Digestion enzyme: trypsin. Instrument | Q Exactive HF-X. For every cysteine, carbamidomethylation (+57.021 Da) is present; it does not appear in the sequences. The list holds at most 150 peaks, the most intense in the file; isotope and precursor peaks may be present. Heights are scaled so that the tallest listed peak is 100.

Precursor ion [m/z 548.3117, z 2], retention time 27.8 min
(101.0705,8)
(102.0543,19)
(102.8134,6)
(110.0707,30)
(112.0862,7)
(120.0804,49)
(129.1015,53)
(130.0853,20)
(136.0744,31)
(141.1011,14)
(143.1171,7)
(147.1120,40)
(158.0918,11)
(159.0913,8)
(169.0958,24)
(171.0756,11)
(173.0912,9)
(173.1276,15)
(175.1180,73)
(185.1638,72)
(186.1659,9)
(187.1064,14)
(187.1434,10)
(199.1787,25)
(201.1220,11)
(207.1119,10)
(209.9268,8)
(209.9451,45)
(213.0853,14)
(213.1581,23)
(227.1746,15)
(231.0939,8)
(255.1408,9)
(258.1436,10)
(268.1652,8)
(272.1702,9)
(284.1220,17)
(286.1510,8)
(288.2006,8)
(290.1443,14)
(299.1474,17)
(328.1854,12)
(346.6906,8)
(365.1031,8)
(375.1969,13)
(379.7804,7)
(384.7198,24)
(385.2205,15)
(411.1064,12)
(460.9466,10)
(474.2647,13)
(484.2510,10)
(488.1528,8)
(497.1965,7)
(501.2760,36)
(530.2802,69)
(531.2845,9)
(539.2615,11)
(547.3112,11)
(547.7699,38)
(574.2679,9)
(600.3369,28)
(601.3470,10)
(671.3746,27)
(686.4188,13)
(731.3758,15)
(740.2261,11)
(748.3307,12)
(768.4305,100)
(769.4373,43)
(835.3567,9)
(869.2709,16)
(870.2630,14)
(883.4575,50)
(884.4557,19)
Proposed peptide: IVDPAVTQPR (prob. 99%)
Modifications: none
Molecular formula: C48H82N14O15
Theoretical neutral mass: 1094.6084 Da
Backbone bonds with an ion: 7 of 9
Precursor neutral mass: 1094.609 Da
Matched peaks: 768.4305 y7, 175.1180 y1, 185.1638 a2, 883.4575 y8, 769.4373 y7+i, 501.2760 y4, 600.3369 y5, 671.3746 y6, 384.7198 y7²⁺, 213.1581 b2, 884.4557 y8+i, 284.1220 int DPA, 385.2205 y7²⁺+i, 328.1854 b3, 158.0918 y1-NH3, 484.2510 y4-NH3, 186.1659 a2+i, 272.1702 y2, 255.1408 y2-NH3, 101.0705 immonium Q, 268.1652 int PAV, 112.0862 immonium R-NH3